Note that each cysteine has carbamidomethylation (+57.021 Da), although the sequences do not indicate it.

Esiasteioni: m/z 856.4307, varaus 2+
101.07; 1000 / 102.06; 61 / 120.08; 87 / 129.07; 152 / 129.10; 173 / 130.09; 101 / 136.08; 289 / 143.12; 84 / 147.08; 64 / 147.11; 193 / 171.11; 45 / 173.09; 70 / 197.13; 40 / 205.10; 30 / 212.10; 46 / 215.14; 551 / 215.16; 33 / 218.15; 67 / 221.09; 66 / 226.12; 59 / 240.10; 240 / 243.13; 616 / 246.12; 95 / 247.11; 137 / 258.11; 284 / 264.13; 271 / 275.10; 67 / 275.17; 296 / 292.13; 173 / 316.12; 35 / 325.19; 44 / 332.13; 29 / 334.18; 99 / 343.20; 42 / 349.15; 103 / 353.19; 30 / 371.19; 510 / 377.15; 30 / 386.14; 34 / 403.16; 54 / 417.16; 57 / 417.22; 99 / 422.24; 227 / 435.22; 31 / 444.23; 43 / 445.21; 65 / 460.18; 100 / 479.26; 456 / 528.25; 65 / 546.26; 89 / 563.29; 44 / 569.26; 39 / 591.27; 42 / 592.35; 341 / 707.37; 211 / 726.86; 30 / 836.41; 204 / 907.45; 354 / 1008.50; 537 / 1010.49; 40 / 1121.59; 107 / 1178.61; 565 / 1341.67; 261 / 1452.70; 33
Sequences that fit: {"IEQYGLTAEDLGFGAK": "99%"}
Chemical formula: C77H118N18O26
Monoisotopic mass: 1710.8465 Da
Cleavages seen: 14 of 15
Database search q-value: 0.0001
Protein's organism: Cupriavidus necator
Precursor neutral mass: 1710.847 Da
Annotation:
101.07; 1000 "imm Q" / 102.06; 61 "imm E" / 120.08; 87 "imm F" / 129.07; 152 "internal GA" / 129.10; 173 "y(1)-H2O" / 130.09; 101 "y(1)-NH3" / 136.08; 289 "imm Y" / 143.12; 84 "internal GL-CO" / 147.08; 64 "unassigned" / 147.11; 193 "y(1)" / 171.11; 45 "internal GL" / 173.09; 70 "internal TA" / 197.13; 40 "unassigned" / 205.10; 30 "internal GF" / 212.10; 46 "unassigned" / 215.14; 551 "a(2)" / 215.16; 33 "unassigned" / 218.15; 67 "y(2)" / 221.09; 66 "internal YG" / 226.12; 59 "unassigned" / 240.10; 240 "internal EQ-H2O" / 243.13; 616 "b(2)" / 246.12; 95 "unassigned" / 247.11; 137 "unassigned" / 258.11; 284 "internal EQ" / 264.13; 271 "internal QY-CO" / 275.10; 67 "unassigned" / 275.17; 296 "y(3)" / 292.13; 173 "internal QY" / 316.12; 35 "internal AED" / 325.19; 44 "unassigned" / 332.13; 29 "unassigned" / 334.18; 99 "internal YGL" / 343.20; 42 "a(3)" / 349.15; 103 "internal QYG" / 353.19; 30 "unassigned" / 371.19; 510 "b(3)" / 377.15; 30 "unassigned" / 386.14; 34 "unassigned" / 403.16; 54 "unassigned" / 417.16; 57 "internal TAED" / 417.22; 99 "unassigned" / 422.24; 227 "y(4)" / 435.22; 31 "internal YGLT" / 444.23; 43 "unassigned" / 445.21; 65 "unassigned" / 460.18; 100 "unassigned" / 479.26; 456 "y(5)" / 528.25; 65 "unassigned" / 546.26; 89 "unassigned" / 563.29; 44 "a(5)" / 569.26; 39 "unassigned" / 591.27; 42 "b(5)" / 592.35; 341 "y(6)" / 707.37; 211 "y(7)" / 726.86; 30 "y(14)-NH3(2+)" / 836.41; 204 "y(8)" / 907.45; 354 "y(9)" / 1008.50; 537 "y(10)" / 1010.49; 40 "unassigned" / 1121.59; 107 "y(11)" / 1178.61; 565 "y(12)" / 1341.67; 261 "y(13)" / 1452.70; 33 "y(14)-NH3"

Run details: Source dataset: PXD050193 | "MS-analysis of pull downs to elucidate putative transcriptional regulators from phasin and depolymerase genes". Sample from Cupriavidus necator H16. Biotinylated promoter DNA on streptavidin magnetic beads pulled down proteins from French-press lysates. Eluates were separated by SDS-PAGE, then in-gel reduced, alkylated and trypsin-digested, and desalted on C18 StageTips. Analysis used a 50 cm C18 nanoLC column on a Q Exactive HF, DDA top10 HCD. Sample conditions: strain: Re2058/pCB113 (derived from H16); material: promoter pull-down eluate from crude protein extract; medium: mineral salts medium with canola oil and urea; treatment: promoter DNA pull-down. Digestion of the proteins employed trypsin. Instrument = Q Exactive HF. Fragment m/z values are singly charged equivalents where a charge could be assigned, and as recorded otherwise.